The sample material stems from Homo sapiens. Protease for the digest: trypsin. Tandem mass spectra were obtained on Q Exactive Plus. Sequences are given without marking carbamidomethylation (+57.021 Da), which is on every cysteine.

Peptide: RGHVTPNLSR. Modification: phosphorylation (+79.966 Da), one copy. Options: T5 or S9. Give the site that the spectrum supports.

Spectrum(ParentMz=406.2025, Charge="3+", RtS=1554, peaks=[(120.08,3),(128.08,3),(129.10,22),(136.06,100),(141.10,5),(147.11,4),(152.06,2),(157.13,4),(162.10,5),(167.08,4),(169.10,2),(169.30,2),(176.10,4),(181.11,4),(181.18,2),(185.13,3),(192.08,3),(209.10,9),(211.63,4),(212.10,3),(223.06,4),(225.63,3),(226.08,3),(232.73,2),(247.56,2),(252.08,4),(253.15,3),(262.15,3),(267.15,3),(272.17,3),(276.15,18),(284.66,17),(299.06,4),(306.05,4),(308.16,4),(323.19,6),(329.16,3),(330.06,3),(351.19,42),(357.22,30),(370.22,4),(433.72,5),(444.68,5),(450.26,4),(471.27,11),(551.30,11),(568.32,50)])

The peptide is RGHVTPNLS(ph)R; the site is S9. What is seen for b5++ at 276.15 and b5 at 551.30 fits S9 and does not fit T5.

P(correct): 0.95
Fragment annotation: 568.32 y5-H3PO4; 351.19 b3; 357.22 y3-H3PO4; 276.15 b5++; 284.66 y5-H3PO4++; 471.27 y4-H3PO4; 551.30 b5; 323.19 a3; 450.26 b4; 176.10 b3++; 267.15 b5-H2O++; 212.10 int. PN; 225.63 b4++